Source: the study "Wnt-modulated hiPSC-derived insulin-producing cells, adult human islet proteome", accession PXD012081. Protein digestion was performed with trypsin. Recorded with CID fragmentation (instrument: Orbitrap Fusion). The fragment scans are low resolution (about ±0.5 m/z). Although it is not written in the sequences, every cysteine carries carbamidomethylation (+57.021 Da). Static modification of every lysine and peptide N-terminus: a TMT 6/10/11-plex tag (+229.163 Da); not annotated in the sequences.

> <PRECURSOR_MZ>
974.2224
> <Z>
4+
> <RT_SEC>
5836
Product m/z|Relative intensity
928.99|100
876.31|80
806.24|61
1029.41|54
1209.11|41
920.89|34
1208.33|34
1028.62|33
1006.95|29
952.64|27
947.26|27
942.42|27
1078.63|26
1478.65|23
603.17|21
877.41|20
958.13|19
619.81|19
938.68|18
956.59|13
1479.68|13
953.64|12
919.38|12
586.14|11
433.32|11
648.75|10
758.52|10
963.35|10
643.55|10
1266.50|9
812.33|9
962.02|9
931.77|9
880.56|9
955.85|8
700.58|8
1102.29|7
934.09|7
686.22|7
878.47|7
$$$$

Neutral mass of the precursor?
3892.860 Da, found by subtracting 1.00728 from the m/z and multiplying the difference by 4.

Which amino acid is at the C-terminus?
It is lysine (K).

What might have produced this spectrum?
1. M[+15.9949]LESGLPEM[+15.9949]NDPYVLSPEDDDDHQKDGK, 0.99

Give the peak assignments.
433.32 -> y2 | 586.14 -> y6++ | 643.55 -> y7++ | 758.52 -> y9++ | 806.24 -> y17+++ | 876.31 -> b6 | 877.41 -> b6 iso1 | 880.56 -> y11++ | 919.38 -> b14++ | 928.99 -> y12++ | 931.77 -> y20+++ | 1006.95 -> y22+++ | 1029.41 -> y14++ | 1078.63 -> y15++ | 1102.29 -> b8 | 1208.33 -> y17++ | 1266.50 -> y18++ | 1478.65 -> b11 | 1479.68 -> b11 iso1